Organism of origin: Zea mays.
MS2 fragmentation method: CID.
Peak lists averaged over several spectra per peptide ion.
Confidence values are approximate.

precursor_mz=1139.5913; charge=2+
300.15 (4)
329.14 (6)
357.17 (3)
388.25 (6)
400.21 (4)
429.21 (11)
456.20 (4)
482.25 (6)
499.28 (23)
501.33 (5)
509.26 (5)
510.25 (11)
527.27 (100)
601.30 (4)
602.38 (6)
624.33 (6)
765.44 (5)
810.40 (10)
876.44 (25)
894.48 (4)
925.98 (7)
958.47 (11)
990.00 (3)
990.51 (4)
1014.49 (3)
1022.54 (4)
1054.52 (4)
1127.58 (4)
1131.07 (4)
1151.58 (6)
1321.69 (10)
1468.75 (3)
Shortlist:
1. VAEQVPWFGIEQEYTLLQK: 99%
Mods: none | Calculated mass: 2277.1681 Da | Explained intensity: 88% | Order taken from the database: V1-A2, L17-K19
Fragment matches: y3 (388.25) | y4 (501.33) | y5 (602.38) | y6 (765.44) | y7 (894.48) | y8 (1022.54) | y9 (1151.58) | y11 (1321.69) | y12 (1468.75) | y14 2+ (876.44) | y15 2+ (925.98) | y16 2+ (990.00) | y17 2+ (1054.52) | b3 (300.15) | b5 (527.27) | b6 (624.33) | b7 (810.40) | b9 (1014.49) | b10 (1127.58) | b5-H2O (509.26) | b5-NH3 (510.25) | a5 (499.28) | precursor-NH3 2+ (1131.07) | int(AEQ) (329.14) | int(EQV) (357.17) | int(PWFGI) (601.30) | y16 2+ 13C (990.51)